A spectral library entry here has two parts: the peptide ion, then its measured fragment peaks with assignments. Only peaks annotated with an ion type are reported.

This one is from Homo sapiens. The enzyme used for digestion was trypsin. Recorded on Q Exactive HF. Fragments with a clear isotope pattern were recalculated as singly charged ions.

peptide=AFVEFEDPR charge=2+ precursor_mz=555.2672
158.092=0.023 "y1-NH3"
175.119=0.115 "y1"
191.117=0.285 "a2"
201.123=0.061 "internal-VE-CO"
219.112=0.242 "b2"
229.117=0.048 "internal-VE"
255.145=0.049 "y2-NH3"
272.171=1.000 "y2"
318.181=0.021 "b3"
392.146=0.016 "internal-FED"
663.309=0.088 "y5"
792.354=0.096 "y6"
891.418=0.086 "y7"
Reliability: 99%

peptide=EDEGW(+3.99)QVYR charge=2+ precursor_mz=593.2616
169.060=0.135 "internal-EG-H2O"
175.119=0.884 "y1"
187.071=0.219 "internal-EG"
217.081=0.303 "a2"
227.066=0.474 "b2-H2O"
245.076=0.298 "b2"
248.103=0.124 "internal-GW(+3.99)"
321.154=0.152 "y2-NH3"
338.181=0.954 "y2"
356.108=0.127 "b3-H2O"
437.250=0.726 "y3"
548.283=0.310 "y4-NH3"
565.308=0.936 "y4"
738.352=0.256 "y5-NH3"
755.383=0.312 "y5"
812.403=1.000 "y6"
923.427=0.206 "y7-H2O"
941.438=0.399 "y7"
Reliability: 90%